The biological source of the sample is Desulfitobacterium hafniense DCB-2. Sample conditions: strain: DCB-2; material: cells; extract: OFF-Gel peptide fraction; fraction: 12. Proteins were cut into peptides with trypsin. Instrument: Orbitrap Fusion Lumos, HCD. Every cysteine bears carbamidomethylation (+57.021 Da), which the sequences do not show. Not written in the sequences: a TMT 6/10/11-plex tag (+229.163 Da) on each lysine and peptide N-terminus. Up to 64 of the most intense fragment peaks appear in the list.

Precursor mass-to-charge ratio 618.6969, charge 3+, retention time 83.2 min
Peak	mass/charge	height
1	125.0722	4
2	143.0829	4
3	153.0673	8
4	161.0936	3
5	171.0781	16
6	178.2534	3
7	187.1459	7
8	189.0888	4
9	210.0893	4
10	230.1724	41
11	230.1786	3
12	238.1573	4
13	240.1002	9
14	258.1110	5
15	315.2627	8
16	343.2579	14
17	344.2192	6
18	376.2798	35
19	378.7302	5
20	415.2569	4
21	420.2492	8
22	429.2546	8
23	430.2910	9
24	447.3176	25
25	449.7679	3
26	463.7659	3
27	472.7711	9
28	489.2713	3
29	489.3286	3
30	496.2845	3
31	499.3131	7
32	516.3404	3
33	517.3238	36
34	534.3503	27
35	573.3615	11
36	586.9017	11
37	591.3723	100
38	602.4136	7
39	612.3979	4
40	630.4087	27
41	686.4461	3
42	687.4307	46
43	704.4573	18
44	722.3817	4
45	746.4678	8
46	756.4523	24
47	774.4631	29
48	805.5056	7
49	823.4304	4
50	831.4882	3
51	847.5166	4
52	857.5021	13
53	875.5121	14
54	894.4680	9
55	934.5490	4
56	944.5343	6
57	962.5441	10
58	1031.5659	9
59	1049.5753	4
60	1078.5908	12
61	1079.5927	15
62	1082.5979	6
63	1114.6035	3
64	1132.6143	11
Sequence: LSSLGSTSSTLGSAK - 0.99
Mods: only the fixed ones; Calculated mass: 1853.0512 Da; Error: +9.5 ppm; Matched intensity: 78%; Cleavages seen: 14 of 14; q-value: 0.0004; Protein: Protein-glutamate methylesterase/protein-glutamine glutaminase (cheB, B8FTR9); Position in protein: 173-187; Observed mass: 1853.069 Da; Order not fixed by the main ion series: none
Peaks accounted for:
internal-ST-28 161.0936
internal-ST-18 171.0781
internal-ST 189.0888
cleaved tag 230.1724
a1 315.2627
b1 343.2579
y5-17^2 344.2192
y1 376.2798
b2 430.2910
y2 447.3176
a3 489.3286
b3-18 499.3131
y3-18 516.3404
b3 517.3238
y3 534.3503
y4-18 573.3615
y4 591.3723
a4 602.4136
b4-18 612.3979
b4 630.4087
y5-18 686.4461
b5 687.4307
y5 704.4573
a6 746.4678
b6-18 756.4523
b6 774.4631
y6 805.5056
a7 847.5166
b7-18 857.5021
b7 875.5121
a8 934.5490
b8-18 944.5343
b8 962.5441
b9-18 1031.5659
b9 1049.5753
b10-18 1132.6143